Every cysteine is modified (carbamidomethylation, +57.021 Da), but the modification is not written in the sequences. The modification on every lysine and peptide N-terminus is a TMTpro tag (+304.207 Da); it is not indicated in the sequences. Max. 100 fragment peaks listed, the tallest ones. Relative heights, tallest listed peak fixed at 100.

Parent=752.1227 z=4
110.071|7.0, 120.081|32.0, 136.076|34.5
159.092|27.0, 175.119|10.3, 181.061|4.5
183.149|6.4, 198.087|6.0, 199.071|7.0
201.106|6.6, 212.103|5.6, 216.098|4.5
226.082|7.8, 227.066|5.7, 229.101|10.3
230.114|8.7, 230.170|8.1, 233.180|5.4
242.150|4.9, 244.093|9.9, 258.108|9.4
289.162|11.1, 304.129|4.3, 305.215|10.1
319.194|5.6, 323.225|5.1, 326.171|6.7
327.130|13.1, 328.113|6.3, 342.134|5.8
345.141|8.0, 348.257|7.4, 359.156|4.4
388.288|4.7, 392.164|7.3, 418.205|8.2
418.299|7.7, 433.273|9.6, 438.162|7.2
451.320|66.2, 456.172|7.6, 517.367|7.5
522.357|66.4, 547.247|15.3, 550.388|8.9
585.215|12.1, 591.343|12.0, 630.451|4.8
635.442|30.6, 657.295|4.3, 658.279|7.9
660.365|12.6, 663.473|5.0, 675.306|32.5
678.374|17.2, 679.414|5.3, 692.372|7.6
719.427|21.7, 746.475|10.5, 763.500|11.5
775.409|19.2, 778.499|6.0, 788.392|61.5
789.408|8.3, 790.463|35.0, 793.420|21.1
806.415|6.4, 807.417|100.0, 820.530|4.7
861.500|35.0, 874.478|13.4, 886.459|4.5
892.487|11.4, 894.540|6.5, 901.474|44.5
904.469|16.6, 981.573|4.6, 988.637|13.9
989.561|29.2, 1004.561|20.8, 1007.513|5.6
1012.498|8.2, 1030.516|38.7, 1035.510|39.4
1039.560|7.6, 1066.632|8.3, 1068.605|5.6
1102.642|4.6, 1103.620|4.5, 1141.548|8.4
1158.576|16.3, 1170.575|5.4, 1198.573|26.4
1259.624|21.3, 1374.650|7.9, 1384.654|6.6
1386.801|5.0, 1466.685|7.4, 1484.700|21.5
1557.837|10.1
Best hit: GATGSEPMYWSSFMTSSMQLAK - 99%
Modified residues: only the fixed ones | Chemical formula: C120[13C]14H207N27[15N]4O40S3 | Error: -0.4 ppm | Bonds covered: 15 of 21 | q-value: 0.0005 | Protein's organism: Rattus norvegicus | Neutral mass: 3004.462 Da
Explained peaks: 120.081 imm(F), 136.076 imm(Y), 159.092 imm(W), 212.103 int. ATG-H2O, 230.114 int. ATG, 305.215 tag ion, 392.164 int. PMY, 433.273 b2, 451.320 y1, 522.357 y2, 591.343 b4, 635.442 y3, 660.365 b5-H2O, 678.374 b5, 746.475 y4-NH3, 763.500 y4, 789.408 b6-H2O, 807.417 b6, 886.459 b7-H2O, 894.540 y5, 904.469 b7, 981.573 y6, 1007.513 a8, 1035.510 b8, 1068.605 y7, 1170.575 a9, 1198.573 b9, 1384.654 b10

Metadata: The sample was obtained from Rattus norvegicus. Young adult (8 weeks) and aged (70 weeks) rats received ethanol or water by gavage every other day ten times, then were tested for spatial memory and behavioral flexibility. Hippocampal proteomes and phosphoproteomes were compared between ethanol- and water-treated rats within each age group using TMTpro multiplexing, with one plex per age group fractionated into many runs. Conditions of this sample: material: hippocampus; time: aged (70 weeks old at start); tmt mix: ethanol gavage and water gavage rats; fraction: 15. Proteolysis: trypsin. Instrument used: Q Exactive HF.